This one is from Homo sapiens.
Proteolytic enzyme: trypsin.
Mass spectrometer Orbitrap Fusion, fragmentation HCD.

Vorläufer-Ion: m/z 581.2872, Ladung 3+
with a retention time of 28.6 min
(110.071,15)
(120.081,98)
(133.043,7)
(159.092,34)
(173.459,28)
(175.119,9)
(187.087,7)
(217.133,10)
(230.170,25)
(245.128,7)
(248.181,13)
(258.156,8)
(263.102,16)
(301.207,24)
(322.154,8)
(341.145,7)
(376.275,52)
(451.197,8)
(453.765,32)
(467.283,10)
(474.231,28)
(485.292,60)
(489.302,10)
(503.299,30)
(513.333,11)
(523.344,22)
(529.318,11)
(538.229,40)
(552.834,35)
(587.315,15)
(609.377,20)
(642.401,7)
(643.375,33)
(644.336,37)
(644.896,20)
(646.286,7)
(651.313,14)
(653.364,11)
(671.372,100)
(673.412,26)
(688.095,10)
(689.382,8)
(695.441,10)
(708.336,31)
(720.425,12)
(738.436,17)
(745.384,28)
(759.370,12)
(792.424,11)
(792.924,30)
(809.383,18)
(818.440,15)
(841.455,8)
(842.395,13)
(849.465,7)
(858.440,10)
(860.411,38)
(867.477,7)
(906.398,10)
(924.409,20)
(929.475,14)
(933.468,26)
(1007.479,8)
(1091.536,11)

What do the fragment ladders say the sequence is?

The precursor ion at m/z 581.2872 carries charge 3+, so its neutral mass is 1740.840 Da.

y-ion ladder, read starting at the C-terminus, from H2O plus a proton (19.018):
y1 175.119: +156.101 = R
y2 322.154: +147.035 = M(+15.99)
y3 451.197: +129.043 = E
y4 538.229: +87.032 = S
y5 651.313: +113.084 = L/I
y6 708.336: +57.023 = G
y7 809.383: +101.047 = T
y8 924.409: +115.026 = D
Mass difference, last y ion to MH+: 817.44 = an unresolved gap

b ions read from the N-terminal end; the starting point is a proton (1.007):
b1 301.207: +300.200 = A with the terminal +229.16
b3 485.292: +184.085 = tentatively P + S, order unknown
b4 671.372: +186.080 = W
b5 818.440: +147.068 = F
b6 933.468: +115.028 = D
b8 1091.536: +158.068 = tentatively A + S, or G + T, order unknown

Putting the steps together: [TMT6plex]-A(184.085 Da)WFDTGLSEM[Oxidation]R. This is not a full sequence. I and L are not distinguished.

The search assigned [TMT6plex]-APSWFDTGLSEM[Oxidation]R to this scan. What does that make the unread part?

Gap 184.085 -> PS (184.085)
Total: 1740.834 Da calculated, 1740.840 Da from the precursor.

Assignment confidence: high
Fragment assignments: 175.119 -> y1; 322.154 -> y2; 451.197 -> y3; 538.229 -> y4; 651.313 -> y5; 708.336 -> y6; 809.383 -> y7; 924.409 -> y8; 301.207 -> b1; 485.292 -> b3; 671.372 -> b4; 818.440 -> b5; 933.468 -> b6; 1091.536 -> b8; 258.156 -> y2-CH4SO; 474.231 -> y4-CH4SO; 587.315 -> y5-CH4SO; 644.336 -> y6-CH4SO; 745.384 -> y7-CH4SO; 860.411 -> y8-CH4SO; 906.398 -> y8-H2O; 1007.479 -> y9-CH4SO; 467.283 -> b3-H2O; 653.364 -> b4-H2O; 643.375 -> a4; 263.102 -> FD internal; 120.081 -> immonium F; 159.092 -> immonium W; 230.170 -> tag ion